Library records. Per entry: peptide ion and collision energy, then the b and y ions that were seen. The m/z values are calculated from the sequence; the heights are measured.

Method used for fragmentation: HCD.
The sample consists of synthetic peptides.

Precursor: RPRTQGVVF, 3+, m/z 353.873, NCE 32
166.086; 100 [y1]
205.635; 1 [b3++]
254.161; 3 [b2]
256.159; 2 [b4++]
265.155; 4 [y2]
320.188; 7 [b5++]
348.699; 97 [b6++]
398.233; 87 [b7++]
447.767; 16 [b8++]
511.310; 2 [b4]
639.369; 2 [b5]
696.390; 13 [b6]
795.458; 17 [b7]

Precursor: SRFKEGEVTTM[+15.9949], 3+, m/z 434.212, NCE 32
166.053; 100 [y1]
244.140; 28 [b2]
260.156; 7 [b4++]
267.101; 12 [y2]
324.677; 23 [b5++]
353.188; 5 [b6++]
391.209; 24 [b3]
417.709; 22 [b7++]
467.243; 15 [b8++]
517.767; 7 [b9++]
519.304; 34 [b4]
648.346; 8 [b5]
705.368; 9 [b6]
834.410; 20 [b7]
933.479; 6 [b8]

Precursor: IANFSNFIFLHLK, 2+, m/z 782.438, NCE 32
147.113; 17 [y1]
185.128; 78 [b2]
260.197; 35 [y2]
299.171; 99 [b3]
397.256; 100 [y3]
446.240; 11 [b4]
459.284; 1 [y7++]
510.340; 48 [y4]
516.305; 1 [y8++]
533.272; 3 [b5]
559.821; 4 [y9++]
633.356; 7 [y10++]
657.408; 78 [y5]
690.377; 6 [y11++]
709.385; 2 [b12++]
725.896; 7 [y12++]
770.492; 49 [y6]
794.383; 8 [b7]
907.467; 2 [b8]
917.561; 32 [y7]
1031.604; 38 [y8]
1054.536; 2 [b9]
1118.636; 77 [y9]
1167.620; 1 [b10]
1265.704; 27 [y10]
1304.679; 3 [b11]
1379.747; 18 [y11]
1417.763; 1 [b12]
1450.784; 7 [y12]

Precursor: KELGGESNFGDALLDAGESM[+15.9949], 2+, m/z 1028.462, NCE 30
166.053; 48 [y1]
253.085; 100 [y2]
371.229; 8 [b3]
382.128; 6 [y3]
439.149; 27 [y4]
510.186; 16 [y5]
567.757; 8 [b11++]
603.275; 6 [b12++]
614.314; 10 [b6]
625.213; 19 [y6]
701.346; 6 [b7]
738.297; 15 [y7]
815.389; 13 [b8]
851.382; 8 [y8]
962.458; 11 [b9]
1019.479; 20 [b10]
1134.506; 13 [b11]
1205.543; 18 [b12]
1318.627; 16 [b13]
1431.711; 14 [b14]
1546.738; 7 [b15]

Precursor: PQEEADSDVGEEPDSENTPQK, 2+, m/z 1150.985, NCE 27
147.113; 5 [y1]
226.119; 58 [b2]
275.171; 3 [y2]
355.161; 35 [b3]
372.224; 80 [y3]
473.272; 17 [y4]
484.204; 39 [b4]
555.241; 26 [b5]
587.315; 15 [y5]
670.268; 52 [b6]
716.357; 5 [y6]
757.300; 9 [b7]
803.389; 30 [y7]
872.327; 52 [b8]
918.416; 4 [y8]
971.395; 38 [b9]
1015.469; 100 [y9]
1028.417; 7 [b10]
1038.430; 2 [y19++]
1102.459; 3 [y20++]
1144.512; 35 [y10]
1157.459; 18 [b11]
1273.554; 11 [y11]
1286.502; 36 [b12]
1330.576; 83 [y12]
1429.644; 28 [y13]
1498.582; 7 [b14]
1544.671; 13 [y14]
1631.703; 22 [y15]
1714.656; 3 [b16]
1746.730; 10 [y16]
1817.767; 8 [y17]
1929.747; 4 [b18]
1946.810; 3 [y18]

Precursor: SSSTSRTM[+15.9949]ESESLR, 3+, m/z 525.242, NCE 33
175.071; 23 [b2]
175.119; 28 [y1]
375.235; 10 [y3]
504.278; 8 [y4]
591.310; 10 [y5]
606.284; 30 [b6]
606.288; 30 [y10++]
656.812; 39 [y11++]
700.328; 100 [y12++]
720.352; 8 [y6]
743.844; 15 [y13++]

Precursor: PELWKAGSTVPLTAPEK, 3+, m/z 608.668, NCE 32
147.113; 7 [y1]
187.108; 1 [y3++]
227.103; 29 [b2]
276.155; 1 [y2]
327.684; 1 [b5++]
340.187; 14 [b3]
363.203; 1 [b6++]
373.208; 39 [y3]
378.219; 60 [y7++]
391.713; 1 [b7++]
427.753; 2 [y8++]
435.229; 1 [b8++]
444.245; 11 [y4]
485.753; 6 [b9++]
521.793; 11 [y10++]
526.266; 13 [b4]
535.287; 3 [b10++]
545.293; 27 [y5]
583.814; 1 [b11++]
640.356; 2 [b12++]
649.869; 6 [y13++]
654.361; 4 [b5]
658.377; 14 [y6]
725.398; 4 [b6]
726.398; 3 [b14++]
742.909; 4 [y14++]
755.430; 100 [y7]
782.420; 3 [b7]
799.451; 6 [y15++]
854.498; 4 [y8]
863.972; 5 [y16++]
869.452; 4 [b8]
955.546; 2 [y9]
970.499; 11 [b9]
1042.578; 2 [y10]
1069.568; 9 [b10]
1099.599; 5 [y11]
1170.636; 4 [y12]
1298.731; 1 [y13]

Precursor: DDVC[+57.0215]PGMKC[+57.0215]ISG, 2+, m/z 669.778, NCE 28
163.071; 29 [y2]
231.061; 23 [b2]
276.155; 1 [y3]
330.130; 46 [b3]
348.164; 2 [y6++]
425.202; 7 [y8++]
436.186; 2 [y4]
490.160; 13 [b4]
505.217; 15 [y9++]
532.204; 2 [b9++]
564.281; 14 [y5]
587.213; 1 [b5]
632.262; 1 [b11++]
644.234; 2 [b6]
695.321; 3 [y6]
752.343; 7 [y7]
775.275; 3 [b7]
849.396; 100 [y8]
903.370; 2 [b8]
1009.426; 15 [y9]
1063.401; 17 [b9]
1108.495; 1 [y10]
1176.485; 8 [b10]

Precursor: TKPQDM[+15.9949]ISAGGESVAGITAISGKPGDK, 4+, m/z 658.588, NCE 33
147.113; 9 [y1]
228.134; 7 [b4++]
230.150; 63 [b2]
262.140; 4 [y2]
285.648; 3 [b5++]
319.161; 7 [y3]
325.182; 14 [y10+++]
327.203; 1 [b3]
359.165; 15 [b6++]
401.227; 8 [y8++]
415.707; 3 [b7++]
416.214; 100 [y4]
436.745; 5 [y9++]
459.223; 12 [b8++]
487.269; 24 [y10++]
494.742; 3 [b9++]
523.253; 3 [b10++]
543.811; 6 [y11++]
544.309; 10 [y5]
551.763; 2 [b11++]
570.288; 10 [b5]
572.322; 27 [y12++]
601.330; 19 [y6]
607.841; 54 [y13++]
616.285; 5 [b12++]
657.375; 14 [y14++]
659.801; 3 [b13++]
688.362; 59 [y7]
700.891; 25 [y15++]
717.324; 26 [b6]
726.363; 2 [y23+++]
765.412; 6 [y16++]
773.364; 2 [b16++]
793.923; 9 [y17++]
801.446; 35 [y8]
822.434; 27 [y18++]
830.408; 14 [b7]
857.952; 15 [y19++]
872.484; 28 [y9]
901.468; 10 [y20++]
917.440; 8 [b8]
973.531; 53 [y10]
988.477; 6 [b9]
1045.498; 2 [b10]
1086.615; 7 [y11]
1102.520; 4 [b11]
1143.637; 26 [y12]
1214.674; 25 [y13]
1231.562; 2 [b12]
1313.742; 2 [y14]
1318.594; 2 [b13]
1400.774; 2 [y15]

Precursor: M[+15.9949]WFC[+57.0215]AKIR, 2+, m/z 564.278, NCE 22
175.119; 17 [y1]
288.203; 15 [y2]
334.122; 39 [b2]
416.298; 8 [y3]
481.190; 26 [b3]
487.335; 7 [y4]
647.366; 45 [y5]
712.258; 6 [b5]
794.434; 100 [y6]
840.353; 5 [b6]
953.437; 8 [b7]
980.513; 6 [y7]

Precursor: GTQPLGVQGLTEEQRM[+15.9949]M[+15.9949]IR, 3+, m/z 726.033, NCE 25
159.076; 9 [b2]
175.119; 1 [y1]
287.135; 24 [b3]
384.188; 2 [b4]
433.720; 1 [y6++]
497.272; 3 [b5]
554.293; 1 [b6]
562.763; 1 [y8++]
613.287; 1 [y9++]
653.362; 2 [b7]
669.829; 1 [y10++]
698.340; 7 [y11++]
762.369; 13 [y12++]
781.420; 1 [b8]
811.903; 4 [y13++]
840.414; 23 [y14++]
866.434; 1 [y6]
896.956; 7 [y15++]
945.482; 100 [y16++]
1001.490; 1 [b18++]
1009.512; 1 [y17++]